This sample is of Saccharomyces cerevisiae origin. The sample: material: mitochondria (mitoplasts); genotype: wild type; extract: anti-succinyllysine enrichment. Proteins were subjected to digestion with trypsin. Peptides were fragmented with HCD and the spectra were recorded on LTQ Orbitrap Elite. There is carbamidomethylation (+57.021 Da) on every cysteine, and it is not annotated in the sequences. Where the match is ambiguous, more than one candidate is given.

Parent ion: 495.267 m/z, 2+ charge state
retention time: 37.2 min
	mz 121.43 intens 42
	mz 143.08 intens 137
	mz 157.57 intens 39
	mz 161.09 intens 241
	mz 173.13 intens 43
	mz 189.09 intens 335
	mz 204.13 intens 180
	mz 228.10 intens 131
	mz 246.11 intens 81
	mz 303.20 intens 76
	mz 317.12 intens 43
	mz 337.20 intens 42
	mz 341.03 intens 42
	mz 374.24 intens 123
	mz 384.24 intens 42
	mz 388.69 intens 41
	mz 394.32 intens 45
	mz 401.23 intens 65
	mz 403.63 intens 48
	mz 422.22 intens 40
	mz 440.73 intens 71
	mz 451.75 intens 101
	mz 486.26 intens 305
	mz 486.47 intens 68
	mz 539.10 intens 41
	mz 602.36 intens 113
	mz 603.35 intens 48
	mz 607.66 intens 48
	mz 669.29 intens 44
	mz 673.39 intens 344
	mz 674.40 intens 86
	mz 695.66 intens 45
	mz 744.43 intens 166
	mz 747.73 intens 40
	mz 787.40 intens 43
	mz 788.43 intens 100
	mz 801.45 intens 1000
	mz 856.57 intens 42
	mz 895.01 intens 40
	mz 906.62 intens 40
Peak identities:
204.13,y2 +GK
303.20,y3 +V
374.24,y4 +A
602.36,y5 +K[Succinyl]
673.39,y6 +A
337.20,y6 2+
744.43,y7 +A
801.45,y8 +G
401.23,y8 2+
451.75,y9 2+ +T
189.09,b2 +ST
246.11,b3 +G
422.22,b9 2+
228.10,b3-H2O
161.09,a2
486.26,precursor-H2O 2+
143.08,internal AA
ID: STGAAK[Succinyl]AVGK (fairly confident)
Modified residues: succinylation on K6
Chemical formula: C41H72N12O16
Calculated mass: 988.5189 Da
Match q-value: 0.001
Measured neutral mass: 988.519 Da